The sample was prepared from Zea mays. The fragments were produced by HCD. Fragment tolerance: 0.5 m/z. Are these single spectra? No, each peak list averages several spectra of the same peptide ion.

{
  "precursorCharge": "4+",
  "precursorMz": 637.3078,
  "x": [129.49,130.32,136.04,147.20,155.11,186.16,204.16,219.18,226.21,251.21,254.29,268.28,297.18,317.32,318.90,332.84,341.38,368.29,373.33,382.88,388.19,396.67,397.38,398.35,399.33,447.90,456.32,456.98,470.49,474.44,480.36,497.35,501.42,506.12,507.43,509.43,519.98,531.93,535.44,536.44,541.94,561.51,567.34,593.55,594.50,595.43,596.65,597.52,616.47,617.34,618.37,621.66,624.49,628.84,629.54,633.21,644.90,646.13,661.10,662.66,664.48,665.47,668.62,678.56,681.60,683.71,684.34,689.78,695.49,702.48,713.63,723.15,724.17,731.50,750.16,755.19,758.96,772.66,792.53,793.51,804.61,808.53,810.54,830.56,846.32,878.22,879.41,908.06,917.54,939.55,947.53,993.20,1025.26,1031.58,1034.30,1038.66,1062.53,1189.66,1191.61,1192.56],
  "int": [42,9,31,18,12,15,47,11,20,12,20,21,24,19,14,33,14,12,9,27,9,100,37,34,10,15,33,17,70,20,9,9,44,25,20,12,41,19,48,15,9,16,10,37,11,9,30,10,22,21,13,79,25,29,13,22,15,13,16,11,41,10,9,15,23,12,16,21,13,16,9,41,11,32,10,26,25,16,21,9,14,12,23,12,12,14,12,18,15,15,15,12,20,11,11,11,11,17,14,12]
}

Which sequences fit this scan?
1. RLQHEQFVM(ox)AVEDHDQSYLGK (prob. 99%)

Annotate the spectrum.
immonium Y at 136.04 | y1 at 147.20 | y2-H2O at 186.16 | y2 at 204.16 | b4^2 at 268.28 | y3 at 317.32 | b5^2 at 332.84 | b6^2 at 396.67 | b7^2 at 470.49 | y4 at 480.36 | b8^2 at 519.98 | b4 at 535.44 | b4 13C at 536.44 | y5 at 567.34 | b9^2 at 593.55 | y10^2 at 596.65 | prec-H2O^4 at 633.21 | b5 at 664.48 | b5 13C at 665.47 | y12^2 at 681.60 | y6 at 695.49 | y13^2 at 755.19 | b6 at 792.53 | b6 13C at 793.51 | y14^2 at 804.61 | y7 at 810.54 | y15^2 at 878.22 | b7 at 939.55 | y8 at 947.53 | b17^2 at 1034.30 | b8 at 1038.66 | y9 at 1062.53 | y10 at 1191.61 | y10 13C at 1192.56

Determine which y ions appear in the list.
y1, y2, y3, y4, y5, y6, y7, y8, y9, y10, y12, y13, y14 and y15.

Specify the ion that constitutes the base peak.
m/z 396.67, ion b6^2, the first 6 residues (RLQHEQ), charge 2+.